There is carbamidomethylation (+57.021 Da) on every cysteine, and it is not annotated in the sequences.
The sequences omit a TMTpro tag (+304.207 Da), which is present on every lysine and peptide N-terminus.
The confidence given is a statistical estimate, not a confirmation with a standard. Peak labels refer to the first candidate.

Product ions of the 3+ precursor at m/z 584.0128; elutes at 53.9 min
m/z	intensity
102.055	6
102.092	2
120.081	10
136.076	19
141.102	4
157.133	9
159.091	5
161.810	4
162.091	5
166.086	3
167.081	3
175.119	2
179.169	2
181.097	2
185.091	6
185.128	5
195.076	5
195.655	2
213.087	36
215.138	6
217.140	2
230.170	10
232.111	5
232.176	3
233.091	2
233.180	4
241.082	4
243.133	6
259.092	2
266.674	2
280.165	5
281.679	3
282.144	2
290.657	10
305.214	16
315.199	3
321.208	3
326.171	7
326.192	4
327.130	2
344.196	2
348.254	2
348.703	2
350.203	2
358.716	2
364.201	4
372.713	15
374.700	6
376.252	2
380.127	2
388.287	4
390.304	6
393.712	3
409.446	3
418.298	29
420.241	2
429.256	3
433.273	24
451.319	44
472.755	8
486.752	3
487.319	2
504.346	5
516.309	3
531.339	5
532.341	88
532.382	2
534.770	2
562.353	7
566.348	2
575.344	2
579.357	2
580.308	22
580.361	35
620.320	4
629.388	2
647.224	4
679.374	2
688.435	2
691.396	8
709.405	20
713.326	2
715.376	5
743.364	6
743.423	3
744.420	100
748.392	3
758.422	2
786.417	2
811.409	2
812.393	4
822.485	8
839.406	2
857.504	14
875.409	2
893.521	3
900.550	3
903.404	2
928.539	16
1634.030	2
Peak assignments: [(451.319, "y1"), (580.361, "y2"), (709.405, "y3"), (822.485, "y4"), (893.521, "y5"), (418.298, "b1"), (532.341, "b2"), (629.388, "b3"), (744.420, "b4"), (857.504, "b5"), (928.539, "b6"), (562.353, "y2-H2O"), (281.679, "y2-H2O 2+"), (691.396, "y3-H2O"), (390.304, "a1"), (504.346, "a2"), (900.550, "a6"), (157.133, "int LA-CO"), (185.091, "int PD-CO"), (185.128, "int LA"), (213.087, "int PD"), (215.138, "int LE-CO"), (241.082, "int EE-H2O"), (243.133, "int LE"), (259.092, "int EE"), (326.171, "int PDL"), (327.130, "int NPD"), (102.055, "immonium E"), (305.214, "cleaved tag")]
Match: INPDLALEEK (near certain, 99%)
Modifications: only the fixed ones
Precursor mass error: -0.2 ppm
Bonds covered: 9 of 9
From protein: Stress-induced-phosphoprotein 1 (STIP1, P31948)
Position in protein: 355-364
Organism: Homo sapiens
Precursor neutral mass: 1749.017 Da
Termini: one end was not made by the enzyme

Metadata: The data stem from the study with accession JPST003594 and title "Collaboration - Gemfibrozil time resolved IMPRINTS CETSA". Species sampled: Homo sapiens. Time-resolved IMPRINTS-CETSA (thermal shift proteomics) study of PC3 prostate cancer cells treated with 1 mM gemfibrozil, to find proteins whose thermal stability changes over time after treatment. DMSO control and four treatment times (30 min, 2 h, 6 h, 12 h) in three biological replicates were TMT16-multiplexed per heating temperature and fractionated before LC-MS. Recorded for this sample: strain: PC3; fraction: 8. Peptides were generated by digestion with trypsin. Acquired on Q Exactive with HCD.